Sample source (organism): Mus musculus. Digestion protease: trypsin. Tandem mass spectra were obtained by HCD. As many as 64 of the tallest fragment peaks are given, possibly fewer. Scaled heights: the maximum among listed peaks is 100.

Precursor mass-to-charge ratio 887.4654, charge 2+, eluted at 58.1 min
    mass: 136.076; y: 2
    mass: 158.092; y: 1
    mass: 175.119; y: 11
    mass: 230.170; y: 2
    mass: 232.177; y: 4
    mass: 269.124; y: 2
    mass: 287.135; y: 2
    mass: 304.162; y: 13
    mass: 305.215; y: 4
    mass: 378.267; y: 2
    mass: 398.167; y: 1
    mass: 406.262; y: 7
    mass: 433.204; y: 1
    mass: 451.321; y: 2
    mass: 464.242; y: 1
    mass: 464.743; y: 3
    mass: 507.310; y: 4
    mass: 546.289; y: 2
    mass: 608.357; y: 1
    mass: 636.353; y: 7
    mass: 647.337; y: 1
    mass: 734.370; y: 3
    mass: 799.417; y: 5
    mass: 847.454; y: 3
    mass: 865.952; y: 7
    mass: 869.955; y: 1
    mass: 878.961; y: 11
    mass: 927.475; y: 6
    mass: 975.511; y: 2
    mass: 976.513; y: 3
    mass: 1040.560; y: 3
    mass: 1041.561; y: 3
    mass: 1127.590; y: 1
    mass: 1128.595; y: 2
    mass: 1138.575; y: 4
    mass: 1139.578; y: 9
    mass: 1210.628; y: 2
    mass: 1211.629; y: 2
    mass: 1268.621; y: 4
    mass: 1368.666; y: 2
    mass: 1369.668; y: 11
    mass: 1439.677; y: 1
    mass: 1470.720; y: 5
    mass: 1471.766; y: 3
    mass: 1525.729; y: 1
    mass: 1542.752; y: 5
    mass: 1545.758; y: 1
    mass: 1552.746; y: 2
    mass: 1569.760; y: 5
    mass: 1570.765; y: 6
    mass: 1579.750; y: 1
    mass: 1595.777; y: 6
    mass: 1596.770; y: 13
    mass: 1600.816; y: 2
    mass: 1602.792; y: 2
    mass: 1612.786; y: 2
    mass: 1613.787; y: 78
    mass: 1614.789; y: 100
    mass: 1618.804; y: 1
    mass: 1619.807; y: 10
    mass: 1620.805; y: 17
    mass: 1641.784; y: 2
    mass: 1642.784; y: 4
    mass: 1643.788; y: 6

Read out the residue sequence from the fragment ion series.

Charge 2+ and m/z 887.4654 put the neutral mass of the precursor at 1772.916 Da.

The y ions, taken from the C-terminus, build up from water plus a proton (19.018):
y1 175.119: +156.101 = R
y2 304.162: +129.043 = E
y3 433.204: +129.042 = E
y4 546.289: +113.085 = L/I
y5 647.337: +101.048 = T
y6 734.370: +87.033 = S
y7 847.454: +113.084 = L/I
y8 975.511: +128.057 = Q
y9 1138.575: +163.064 = Y
y11 1368.666: +230.091 = a gap consistent with E + T, or M + V
From the last y ion up to MH+: 405.26 = T with the terminal +304.21

b ions, from the N-terminus, starting at a proton (1.007):
b1 406.262: +405.255 = T with the terminal +304.21
b2 507.310: +101.048 = T
b3 636.353: +129.043 = E
b4 799.417: +163.064 = Y
b5 927.475: +128.058 = Q
b6 1040.560: +113.085 = L/I
b7 1127.590: +87.030 = S

Result: (tmtpro)-TTEYQLSTLEER, 1772.912 Da (calculated). The steps do not tell L from I, so the letters chosen there are not shown by the ladders.

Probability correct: 99%
Interpreted peaks:
m/z 175.119: y1
m/z 304.162: y2
m/z 433.204: y3
m/z 546.289: y4
m/z 647.337: y5
m/z 734.370: y6
m/z 847.454: y7
m/z 975.511: y8
m/z 1138.575: y9
m/z 1368.666: y11
m/z 406.262: b1
m/z 507.310: b2
m/z 636.353: b3
m/z 799.417: b4
m/z 927.475: b5
m/z 1040.560: b6
m/z 1127.590: b7
m/z 158.092: y1-NH3
m/z 287.135: y2-NH3
m/z 1210.628: b8-H2O
m/z 378.267: a1
m/z 608.357: a3
m/z 136.076: imm Y
m/z 305.215: tag ion
m/z 976.513: y8 13C
m/z 1041.561: b6 13C
m/z 1128.595: b7 13C
m/z 1211.629: b8-H2O 13C